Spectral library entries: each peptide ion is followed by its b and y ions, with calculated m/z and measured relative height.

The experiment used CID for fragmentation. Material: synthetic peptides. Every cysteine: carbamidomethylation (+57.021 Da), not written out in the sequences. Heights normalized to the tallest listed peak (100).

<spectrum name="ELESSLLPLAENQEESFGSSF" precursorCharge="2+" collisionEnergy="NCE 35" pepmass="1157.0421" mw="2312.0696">
<x>340.150 372.177 397.172 459.209 544.240 546.241 631.272 659.325 760.315 772.409 869.461 889.357 982.546 1017.416 1053.583 1131.459 1182.625 1260.501 1296.668 1331.539 1424.727 1541.675 1553.769 1654.760 1682.812 1767.844 1769.844 1916.912 1941.908</x>
<i>1 2 2 3 2 4 9 29 4 100 9 3 22 12 26 15 8 6 7 12 2 98 3 20 9 1 4 3 1</i>
<annotation>"y3" "b3" "y4" "b4" "y5" "b5" "y6" "b6" "y7" "b7" "b8" "y8" "b9" "y9" "b10" "y10" "b11" "y11" "b12" "y12" "b13" "y14" "b14" "y15" "b15" "y16" "b16" "b17" "y18"</annotation>
</spectrum>

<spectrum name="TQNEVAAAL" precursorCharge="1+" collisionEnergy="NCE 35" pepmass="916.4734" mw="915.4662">
<x>344.156 345.213 444.282 473.199 572.267 573.324 643.305 687.367 714.342 785.379 815.426</x>
<i>1 1 2 5 12 2 14 3 39 100 1</i>
<annotation>"b3" "y4" "y5" "b4" "b5" "y6" "b6" "y7" "b7" "b8" "y8"</annotation>
</spectrum>

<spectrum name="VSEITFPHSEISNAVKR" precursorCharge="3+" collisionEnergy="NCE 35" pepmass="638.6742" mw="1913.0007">
<x>187.108 237.163 294.185 303.214 316.150 394.243 402.282 429.234 456.235 473.319 502.280 530.282 564.272 570.810 587.362 619.336 664.330 674.394 677.350 692.870 721.352 743.394 774.403 787.478 799.936 806.404 864.457 870.452 907.973 911.462 916.521 998.494 1003.553 1127.537 1237.665 1240.621 1384.733 1598.865</x>
<i>1 1 1 1 4 1 2 5 2 2 4 3 4 35 6 34 1 2 4 22 2 100 3 1 31 2 67 2 41 1 1 1 1 1 1 1 1 1</i>
<annotation>"b2" "y4++" "y5++" "y2" "b3" "y7++" "y3" "b4" "b8++" "y4" "y9++" "b5" "b10++" "y10++" "y5" "y11++" "b12++" "y6" "b6" "y12++" "b13++" "y13++" "b7" "y7" "y14++" "b15++" "y15++" "b16++" "y16++" "b8" "y8" "b9" "y9" "b10" "y11" "b11" "y12" "y14"</annotation>
</spectrum>

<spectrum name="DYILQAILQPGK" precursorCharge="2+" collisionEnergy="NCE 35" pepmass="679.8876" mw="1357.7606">
<x>204.134 279.098 301.187 328.211 392.182 427.758 429.246 484.300 505.266 540.842 542.330 622.374 633.324 655.414 704.361 726.451 817.445 854.509 930.529 967.594 1058.588 1080.678 1155.641 1212.662</x>
<i>2 6 79 1 15 1 47 1 11 3 25 1 9 14 14 18 43 19 98 15 100 3 1 5</i>
<annotation>"y2" "b2" "y3" "y6++" "b3" "y8++" "y4" "y9++" "b4" "y10++" "y5" "y11++" "b5" "y6" "b6" "y7" "b7" "y8" "b8" "y9" "b9" "y10" "b10" "b11"</annotation>
</spectrum>

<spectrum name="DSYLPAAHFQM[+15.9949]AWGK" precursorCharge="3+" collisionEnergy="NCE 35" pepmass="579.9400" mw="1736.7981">
<x>203.066 204.134 231.129 366.130 390.214 442.210 461.251 479.214 546.258 565.767 576.266 581.777 608.286 630.303 639.285 647.304 674.803 686.845 718.341 736.345 767.843 768.377 811.893 855.400 883.413 1002.468 1020.472 1162.546</x>
<i>2 1 1 7 1 1 5 12 1 1 1 1 1 100 1 1 1 34 16 1 1 40 1 1 1 1 1 1</i>
<annotation>"b2" "y2" "y4++" "b3" "y3" "y7++" "y4" "b4" "y9++" "b10++" "b5" "y10++" "y5" "y11++" "b11++" "b6" "b12++" "y12++" "b7" "y6" "b13++" "y13++" "y14++" "b8" "y7" "b9" "y8" "y10"</annotation>
</spectrum>

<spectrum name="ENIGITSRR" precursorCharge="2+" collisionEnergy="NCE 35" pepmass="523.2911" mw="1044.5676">
<x>175.119 244.093 260.154 316.696 331.220 345.206 357.177 401.748 414.198 418.252 436.235 458.770 519.300 527.282 628.330 632.384 689.405 715.362 802.489 871.463</x>
<i>18 14 1 2 1 10 3 23 4 4 1 100 1 1 2 2 10 1 2 20</i>
<annotation>"y1" "b2" "y4++" "y5++" "y2" "y6++" "b3" "y7++" "b4" "y3" "b8++" "y8++" "y4" "b5" "b6" "y5" "y6" "b7" "y7" "b8"</annotation>
</spectrum>

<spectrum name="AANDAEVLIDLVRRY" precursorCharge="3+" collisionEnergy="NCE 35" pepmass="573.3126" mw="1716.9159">
<x>182.081 257.124 297.180 338.182 353.722 372.151 411.235 443.188 467.777 494.283 524.319 573.853 593.352 638.375 671.299 673.893 690.878 706.436 731.407 784.384 788.428 821.463 823.947 897.468 934.547 1012.495 1146.699 1224.647</x>
<i>1 1 1 1 3 4 1 2 3 1 9 1 1 19 1 22 1 1 36 1 100 1 6 1 1 1 1 1</i>
<annotation>"y1" "b3" "y4++" "y2" "y5++" "b4" "y6++" "b5" "y7++" "y3" "y8++" "y9++" "y4" "y10++" "b7" "y11++" "b13++" "y5" "y12++" "b8" "y13++" "y6" "y14++" "b9" "y7" "b10" "y9" "b12"</annotation>
</spectrum>

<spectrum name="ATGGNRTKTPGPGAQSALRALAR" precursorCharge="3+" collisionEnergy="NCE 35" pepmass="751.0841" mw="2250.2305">
<x>215.642 230.114 246.156 287.135 293.693 350.235 359.240 401.178 429.269 430.277 444.238 493.299 521.275 528.817 557.279 557.328 586.378 598.313 605.854 633.831 634.365 658.327 682.891 697.860 699.462 733.415 741.376 770.500 776.895 786.422 797.463 833.437 847.987 857.532 887.469 911.488 947.006 983.059 984.522 985.590 1003.548 1011.569 1039.067 1040.080 1041.544 1056.627 1090.604 1113.649 1138.596 1195.618 1210.702 1266.655 1267.723 1364.776 1394.714 1465.823 1481.745 1552.783 1665.867</x>
<i>1 1 2 1 3 1 1 2 2 17 2 2 2 7 14 14 5 3 12 4 7 7 98 6 10 39 4 4 2 15 31 3 56 5 15 13 6 1 1 3 20 2 100 21 14 1 1 1 1 2 1 2 1 1 1 1 1 1 1</i>
<annotation>"y4++" "b3" "y2" "b4" "y5++" "y6++" "y3" "b5" "y8++" "y4" "b9++" "y9++" "b11++" "y10++" "b6" "y11++" "y5" "b13++" "y12++" "b14++" "y13++" "b7" "y14++" "b15++" "y6" "y15++" "b16++" "y7" "b17++" "b8" "y16++" "b18++" "y17++" "y8" "b9" "b19++" "b20++" "y19++" "b10" "y9" "b21++" "y20++" "b22++" "y21++" "b11" "y10" "y22++" "y11" "b12" "b13" "y12" "b14" "y13" "y14" "b15" "y15" "b16" "b17" "b18"</annotation>
</spectrum>

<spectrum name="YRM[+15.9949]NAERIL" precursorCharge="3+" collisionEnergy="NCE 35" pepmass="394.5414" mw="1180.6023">
<x>132.102 160.589 201.147 234.107 245.186 265.668 291.129 301.187 320.172 326.647 358.208 391.169 401.287 431.726 467.207 469.219 509.777 525.761 530.330 581.250 601.367 652.287 715.410</x>
<i>5 1 1 2 2 1 12 12 4 52 1 1 22 5 5 5 5 19 100 11 8 1 1</i>
<annotation>"y1" "b2++" "y3++" "b3++" "y2" "y4++" "b4++" "y5++" "b2" "b5++" "y6++" "b6++" "y3" "y7++" "b3" "b7++" "y8++" "b8++" "y4" "b4" "y5" "b5" "y6"</annotation>
</spectrum>

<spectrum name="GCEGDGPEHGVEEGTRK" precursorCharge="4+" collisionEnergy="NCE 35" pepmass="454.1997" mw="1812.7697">
<x>147.113 197.447 218.059 231.145 292.491 295.666 303.214 338.177 347.102 360.188 381.191 404.123 404.262 409.722 413.542 432.549 438.233 461.283 470.892 489.899 506.762 519.150 532.913 548.212 556.562 571.283 576.172 586.257 590.326 612.733 619.810 648.321 673.225 677.254 705.765 705.834 719.368 734.345 756.289 802.267 834.339 875.458 1095.416</x>
<i>1 1 20 2 1 5 1 1 7 1 1 1 1 1 3 63 2 2 4 72 3 5 100 1 1 1 1 1 1 3 3 5 1 1 1 1 1 1 1 1 1 1 1</i>
<annotation>"y1" "y5+++" "b2" "y4++" "y8+++" "y5++" "y2" "y9+++" "b3" "y6++" "y10+++" "b4" "y3" "y7++" "y11+++" "y12+++" "y8++" "y4" "y13+++" "y14+++" "y9++" "b5" "y15+++" "b11++" "b16+++" "y10++" "b6" "y16+++" "y5" "b12++" "y11++" "y12++" "b7" "b13++" "b14++" "y13++" "y6" "y14++" "b15++" "b8" "b16++" "y8" "b11"</annotation>
</spectrum>